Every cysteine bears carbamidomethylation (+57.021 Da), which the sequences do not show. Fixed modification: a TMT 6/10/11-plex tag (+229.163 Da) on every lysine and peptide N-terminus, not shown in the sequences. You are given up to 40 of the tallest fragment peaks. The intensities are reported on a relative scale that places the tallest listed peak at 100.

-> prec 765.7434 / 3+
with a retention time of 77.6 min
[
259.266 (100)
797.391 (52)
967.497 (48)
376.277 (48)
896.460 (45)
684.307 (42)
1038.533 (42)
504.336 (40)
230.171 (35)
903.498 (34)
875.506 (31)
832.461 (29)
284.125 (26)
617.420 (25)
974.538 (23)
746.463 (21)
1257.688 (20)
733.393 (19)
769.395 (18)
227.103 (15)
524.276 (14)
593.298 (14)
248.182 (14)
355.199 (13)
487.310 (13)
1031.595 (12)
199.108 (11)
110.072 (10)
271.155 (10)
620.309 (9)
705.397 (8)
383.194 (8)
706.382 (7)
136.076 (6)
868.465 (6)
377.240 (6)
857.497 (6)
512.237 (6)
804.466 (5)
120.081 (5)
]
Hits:
#1 FM[Oxidation]CLVAAPEGVEELQK	99%
PTMs: oxidation on M2
Monoisotopic mass: 2294.2056 Da
Mass error: +1.2 ppm
Cleavages seen: 13 of 15
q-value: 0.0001
Protein: Uracil phosphoribosyltransferase (upp, P39149)
Location: 157-172
Residues whose order the peaks leave open: P8-E9, G10-V11
Matched peaks: 120.081 [Imm-F], 199.108 [internal-PE-CO], 227.103 [internal-PE], 230.171 [intact tag], 284.125 [internal-PEG], 376.277 [y1], 377.240 [b1], 383.194 [internal-PEGV], 487.310 [y2-NH3], 504.336 [y2], 512.237 [internal-PEGVE], 524.276 [b2], 617.420 [y3], 620.309 [b3-CH4SO], 684.307 [b3], 733.393 [b4-CH4SO], 746.463 [y4], 769.395 [a4], 797.391 [b4], 832.461 [b5-CH4SO], 857.497 [y5-H2O], 868.465 [a5], 875.506 [y5], 896.460 [b5], 903.498 [b6-CH4SO], 967.497 [b6], 974.538 [b7-CH4SO], 1031.595 [y7], 1038.533 [b7], 1257.688 [y9]

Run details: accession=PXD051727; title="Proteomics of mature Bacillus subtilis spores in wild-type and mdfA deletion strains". This sample is of Bacillus subtilis PY79 origin. The sample: strain: PY79; material: mature spores; extract: high pH reversed-phase peptide fraction; fraction: 4. Proteolysis was carried out with trypsin. The mass spectrometer used for acquisition was Orbitrap Fusion.